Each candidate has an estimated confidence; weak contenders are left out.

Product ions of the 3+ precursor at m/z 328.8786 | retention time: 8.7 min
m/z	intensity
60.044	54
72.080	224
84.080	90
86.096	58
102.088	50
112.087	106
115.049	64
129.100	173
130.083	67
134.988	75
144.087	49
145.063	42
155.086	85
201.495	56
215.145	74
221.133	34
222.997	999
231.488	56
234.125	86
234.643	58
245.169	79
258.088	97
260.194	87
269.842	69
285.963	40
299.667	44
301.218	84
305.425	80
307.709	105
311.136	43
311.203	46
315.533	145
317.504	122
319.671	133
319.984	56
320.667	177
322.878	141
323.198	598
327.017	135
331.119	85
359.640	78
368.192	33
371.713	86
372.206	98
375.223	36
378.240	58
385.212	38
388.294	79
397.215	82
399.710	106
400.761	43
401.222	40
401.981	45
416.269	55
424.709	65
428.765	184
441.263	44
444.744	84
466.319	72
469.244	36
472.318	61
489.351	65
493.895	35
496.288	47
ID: KGPGGVTIKK - 0.90
Monoisotopic mass: 983.6128 Da | Explained intensity: 28% | Bond coverage: 4 of 9 | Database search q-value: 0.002 | From protein: Profilin (L484_006986, W9SH04) | Residues: 478-487 | Order not fixed by the main ion series: G2-G5, I8-K10
Peak assignments: 72.080 is immonium V, 84.080 is immonium K-NH3, 86.096 is immonium L/I, 129.100 is y1-H2O, 245.169 is y4++, 322.878 is precursor-H2O+++, 323.198 is precursor-NH3+++, 388.294 is y3, 397.215 is b5, 428.765 is y9++, 472.318 is y4-NH3, 496.288 is b6

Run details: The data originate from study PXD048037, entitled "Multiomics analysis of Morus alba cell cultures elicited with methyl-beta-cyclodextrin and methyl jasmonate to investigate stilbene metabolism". The sample was obtained from Morus alba. Sample details: material: suspension culture cells; extract: total protein, phenol extraction, tryptic digest. Proteolysis was carried out with trypsin. The mass spectrometer used was 6550 iFunnel Q-TOF LC/MS, with CID as the fragmentation method.